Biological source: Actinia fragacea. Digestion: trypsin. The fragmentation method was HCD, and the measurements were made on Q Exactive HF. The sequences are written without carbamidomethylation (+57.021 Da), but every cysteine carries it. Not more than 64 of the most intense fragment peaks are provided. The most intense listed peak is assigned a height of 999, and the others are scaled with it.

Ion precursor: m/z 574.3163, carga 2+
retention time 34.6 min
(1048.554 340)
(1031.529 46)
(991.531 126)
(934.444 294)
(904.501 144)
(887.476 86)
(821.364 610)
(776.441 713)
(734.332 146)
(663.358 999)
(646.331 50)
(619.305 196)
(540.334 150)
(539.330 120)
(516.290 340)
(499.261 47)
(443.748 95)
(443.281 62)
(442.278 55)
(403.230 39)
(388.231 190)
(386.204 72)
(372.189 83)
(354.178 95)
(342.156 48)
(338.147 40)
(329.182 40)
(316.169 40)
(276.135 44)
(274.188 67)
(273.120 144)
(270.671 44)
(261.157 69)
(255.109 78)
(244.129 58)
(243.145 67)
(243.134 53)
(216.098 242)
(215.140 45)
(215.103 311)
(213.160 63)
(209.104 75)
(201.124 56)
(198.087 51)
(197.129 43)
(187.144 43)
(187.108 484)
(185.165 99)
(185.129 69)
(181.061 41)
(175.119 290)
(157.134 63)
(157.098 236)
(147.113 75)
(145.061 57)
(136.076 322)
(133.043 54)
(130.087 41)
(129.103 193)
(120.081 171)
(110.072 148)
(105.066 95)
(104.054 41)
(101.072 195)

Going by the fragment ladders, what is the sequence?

The precursor at m/z 574.3163 with charge 2+ has a neutral mass of 1146.618 Da.

y series, reading in from the C-terminus, initial value water plus a proton (19.018):
y1 175.119: +156.101 = R
y2 274.188: +99.069 = V
y3 388.231: +114.043 = N
y4 516.290: +128.059 = Q
y5 663.358: +147.068 = F
y6 776.441: +113.083 = L/I
y7 904.501: +128.060 = Q
y8 991.531: +87.030 = S
y9 1048.554: +57.023 = G
Beyond the last y ion, up to the whole peptide (MH+): 99.07 = V

Reading the b ions from the N-terminus, with a proton (1.007) as the start:
b(n) 157.098: +156.091 = a gap (could be R, or G + V, in either order)
b(n) 244.129: +87.031 = S
b(n) 372.189: +128.060 = Q

VGSQLFQNVR matches; calculated mass 1146.615 Da. Caveat: nothing in these steps tells L from I.

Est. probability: 0.99
Interpreted peaks: 101.07 [imm(Q)], 120.08 [imm(F)], 129.10 [a2], 145.06 [int(GS)], 157.10 [b2], 175.12 [y1], 198.09 [int(SQ-H2O)], 216.10 [int(SQ)], 244.13 [b3], 255.11 [int(GSQ-H2O)], 273.12 [int(GSQ)], 274.19 [y2], 276.14 [int(FQ)], 329.18 [int(SQL)], 354.18 [b4-H2O], 372.19 [b4], 386.20 [int(GSQL)], 388.23 [y3], 499.26 [y4-NH3], 516.29 [y4], 646.33 [y5-NH3], 663.36 [y5], 776.44 [y6], 887.48 [y7-NH3], 904.50 [y7], 991.53 [y8], 1031.53 [y9-NH3], 1048.55 [y9]